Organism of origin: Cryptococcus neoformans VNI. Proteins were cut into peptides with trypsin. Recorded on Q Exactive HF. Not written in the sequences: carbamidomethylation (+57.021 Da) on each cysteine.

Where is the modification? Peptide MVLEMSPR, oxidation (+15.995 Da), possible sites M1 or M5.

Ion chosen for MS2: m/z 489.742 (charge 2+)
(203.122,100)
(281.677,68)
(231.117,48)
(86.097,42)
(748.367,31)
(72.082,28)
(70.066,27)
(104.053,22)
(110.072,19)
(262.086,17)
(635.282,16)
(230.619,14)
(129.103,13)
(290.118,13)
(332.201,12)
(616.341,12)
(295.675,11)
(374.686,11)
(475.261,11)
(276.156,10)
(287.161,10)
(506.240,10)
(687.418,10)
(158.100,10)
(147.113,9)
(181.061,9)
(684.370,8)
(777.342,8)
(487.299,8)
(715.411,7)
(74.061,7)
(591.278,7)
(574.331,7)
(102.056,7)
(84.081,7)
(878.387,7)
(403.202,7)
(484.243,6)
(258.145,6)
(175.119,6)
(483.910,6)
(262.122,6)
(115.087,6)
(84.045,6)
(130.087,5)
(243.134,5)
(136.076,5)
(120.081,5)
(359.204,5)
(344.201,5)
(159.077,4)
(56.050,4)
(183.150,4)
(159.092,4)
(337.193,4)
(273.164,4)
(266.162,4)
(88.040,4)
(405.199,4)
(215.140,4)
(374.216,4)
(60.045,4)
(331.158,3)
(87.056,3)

Modification at M5 explains b2+ at 231.117, y5+ at 635.282 and y6+ at 748.367; modification at M1 does not. Result: site M5, MVLEM[Oxidation]SPR.

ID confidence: confident, 99%
Ion assignments: immonium S (60.045); immonium P (70.066); immonium V (72.082); immonium E-H2O (84.045); immonium L/I (86.097); immonium E (102.056); immonium M (104.053); y1+ (175.119); a2+ (203.122); LE-CO internal (215.140); b2+ (231.117); LE internal (243.134); b3+ (344.201); y3+ (359.204); y6++ (374.686); y4+ (506.240); y5+ (635.282); y6-CH4SO+ (684.370); y6+ (748.367)
Probable co-eluting peptide: HKNPLTGEWEEK [z=3] - y1+ (147.113); b2+ (266.162); y2+ (276.156); y3+ (405.199); y4+ (591.278); y6+ (777.342); y7+ (878.387)